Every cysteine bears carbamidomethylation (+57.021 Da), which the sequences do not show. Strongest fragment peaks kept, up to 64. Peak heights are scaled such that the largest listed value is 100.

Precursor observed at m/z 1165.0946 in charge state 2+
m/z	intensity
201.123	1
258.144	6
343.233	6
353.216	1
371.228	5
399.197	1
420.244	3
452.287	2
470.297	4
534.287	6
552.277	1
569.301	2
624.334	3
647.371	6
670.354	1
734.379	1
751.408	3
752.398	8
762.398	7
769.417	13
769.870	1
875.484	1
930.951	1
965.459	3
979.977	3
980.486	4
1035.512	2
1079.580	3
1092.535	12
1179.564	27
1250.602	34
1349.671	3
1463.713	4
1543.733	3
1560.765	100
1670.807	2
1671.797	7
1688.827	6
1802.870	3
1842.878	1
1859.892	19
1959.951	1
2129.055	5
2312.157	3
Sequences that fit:
#1 TVGIVGNQPNVASGCLDINSSVK, near certain
Modifications: only the fixed ones; Monoisotopic mass: 2328.1744 Da; Precursor mass error: +0.1 ppm; Matched intensity: 95%; Bonds covered: 18 of 22; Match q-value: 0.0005; Order taken from the database: T1-V2, S20-K23
Ion assignments:
y4: 420.24
y5: 534.29
y6: 647.37
y7: 762.40
y8: 875.48
y9: 1035.51
y10: 1092.54
y11: 1179.56
y12: 1250.60
y13: 1349.67
y14: 1463.71
y15: 1560.77
y16: 1688.83
y17: 1802.87
y18: 1859.89
y19++: 979.98
y21: 2129.06
b2: 201.12
b3: 258.14
b4: 371.23
b5: 470.30
b8: 769.42
b11: 1079.58
y15-NH3: 1543.73
y16-H2O: 1670.81
y16-NH3: 1671.80
b4-H2O: 353.22
b5-H2O: 452.29
b7-NH3: 624.33
b8-H2O: 751.41
b8-NH3: 752.40
a4: 343.23
internal VGNQ: 399.20
y19++ 13C: 980.49

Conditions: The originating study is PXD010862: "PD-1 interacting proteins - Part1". Sample organism: Mus musculus. The sample: material: CD4+ effector T cells; extract: Strep-Tactin affinity purification of PD-1 complexes. Digestion: trypsin. Data were collected on Orbitrap Fusion Lumos. These are deconvoluted peaks, so an ion of higher charge, the precursor included, can appear at its 1+ m/z.